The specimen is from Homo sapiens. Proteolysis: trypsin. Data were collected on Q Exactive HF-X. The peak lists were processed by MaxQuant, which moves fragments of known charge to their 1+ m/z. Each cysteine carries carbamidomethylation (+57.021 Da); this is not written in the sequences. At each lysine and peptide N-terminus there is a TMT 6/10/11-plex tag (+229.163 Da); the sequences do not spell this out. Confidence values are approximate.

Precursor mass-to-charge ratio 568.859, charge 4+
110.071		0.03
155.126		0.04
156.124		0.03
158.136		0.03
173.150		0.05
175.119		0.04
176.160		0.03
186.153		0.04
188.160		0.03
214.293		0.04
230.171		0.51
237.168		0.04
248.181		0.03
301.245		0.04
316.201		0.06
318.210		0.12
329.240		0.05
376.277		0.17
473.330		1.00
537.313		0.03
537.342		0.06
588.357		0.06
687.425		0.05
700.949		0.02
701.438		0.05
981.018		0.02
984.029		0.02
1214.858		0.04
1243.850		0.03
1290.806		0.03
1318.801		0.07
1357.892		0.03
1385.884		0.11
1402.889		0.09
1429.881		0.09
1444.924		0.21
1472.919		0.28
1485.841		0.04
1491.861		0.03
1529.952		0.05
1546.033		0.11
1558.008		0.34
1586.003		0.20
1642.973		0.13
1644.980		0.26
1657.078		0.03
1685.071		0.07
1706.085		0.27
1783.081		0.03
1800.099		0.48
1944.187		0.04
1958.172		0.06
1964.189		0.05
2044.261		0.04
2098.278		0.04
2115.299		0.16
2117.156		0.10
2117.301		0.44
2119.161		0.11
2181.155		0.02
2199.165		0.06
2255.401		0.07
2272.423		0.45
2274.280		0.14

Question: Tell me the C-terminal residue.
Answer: K, that is, lysine.

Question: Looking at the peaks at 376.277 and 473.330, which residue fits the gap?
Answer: Observed 97.053, residue mass 97.053, matched to proline (P).

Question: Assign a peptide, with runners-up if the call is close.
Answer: VNKNKNSIVDPK - confident

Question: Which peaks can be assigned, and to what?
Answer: {"230.171": "cleaved tag", "237.168": "y2++", "301.245": "a1", "329.240": "b1", "376.277": "y1", "473.330": "y2", "588.357": "y3", "687.425": "y4", "1357.892": "a6", "1385.884": "b6", "1444.924": "a7", "1472.919": "b7", "1558.008": "a8", "1586.003": "b8", "1657.078": "a9", "1685.071": "b9", "1783.081": "b10-NH3", "1800.099": "b10", "1944.187": "y11", "2272.423": "prec"}

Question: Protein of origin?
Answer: 1-phosphatidylinositol 4,5-bisphosphate phosphodiesterase delta-1 (PLCD1, P51178), residues 644 to 655.

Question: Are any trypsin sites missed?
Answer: 2 missed, following K3 and K5.

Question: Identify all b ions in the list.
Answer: b1, b6, b7, b8, b9 and b10.